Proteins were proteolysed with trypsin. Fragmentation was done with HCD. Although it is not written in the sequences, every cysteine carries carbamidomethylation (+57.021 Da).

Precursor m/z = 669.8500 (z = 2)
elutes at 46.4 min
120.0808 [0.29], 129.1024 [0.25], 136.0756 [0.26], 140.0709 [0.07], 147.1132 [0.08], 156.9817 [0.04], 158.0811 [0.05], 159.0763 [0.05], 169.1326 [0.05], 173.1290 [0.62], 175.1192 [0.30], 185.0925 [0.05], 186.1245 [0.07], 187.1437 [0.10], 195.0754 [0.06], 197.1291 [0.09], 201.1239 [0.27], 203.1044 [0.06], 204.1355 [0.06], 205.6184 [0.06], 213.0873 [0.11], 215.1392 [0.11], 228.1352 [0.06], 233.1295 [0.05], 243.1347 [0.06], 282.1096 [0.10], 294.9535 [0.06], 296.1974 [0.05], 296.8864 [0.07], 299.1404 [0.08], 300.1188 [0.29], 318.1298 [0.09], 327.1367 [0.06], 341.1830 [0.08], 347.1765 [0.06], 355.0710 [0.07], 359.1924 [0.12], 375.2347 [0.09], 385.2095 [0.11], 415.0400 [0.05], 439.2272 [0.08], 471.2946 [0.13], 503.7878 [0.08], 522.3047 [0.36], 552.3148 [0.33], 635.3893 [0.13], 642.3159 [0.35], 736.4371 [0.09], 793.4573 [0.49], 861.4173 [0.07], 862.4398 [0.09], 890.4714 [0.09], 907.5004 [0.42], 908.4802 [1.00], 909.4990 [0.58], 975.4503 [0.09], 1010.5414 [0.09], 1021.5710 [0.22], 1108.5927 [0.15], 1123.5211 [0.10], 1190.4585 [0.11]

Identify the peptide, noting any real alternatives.
ETSLN(+0.98)GTIFTVR (confident)

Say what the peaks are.
175.1192 y(1), 375.2347 y(3), 522.3047 y(4), 635.3893 y(5), 736.4371 y(6), 793.4573 y(7), 908.4802 y(8), 1021.5710 y(9), 1108.5927 y(10), 318.1298 b(3), 890.4714 y(8)-18, 213.0873 b(2)-18, 300.1188 b(3)-18, 203.1044 a(2), 120.0808 immonium F

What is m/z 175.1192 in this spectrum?
Ion: y(1). m/z: 175.1192. Corresponds to the last residue (R), charge 1+.

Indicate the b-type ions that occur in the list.
b3.

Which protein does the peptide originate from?
Bromodomain and PHD finger-containing protein 3 (BRPF3, Q9ULD4), residues 367 to 378.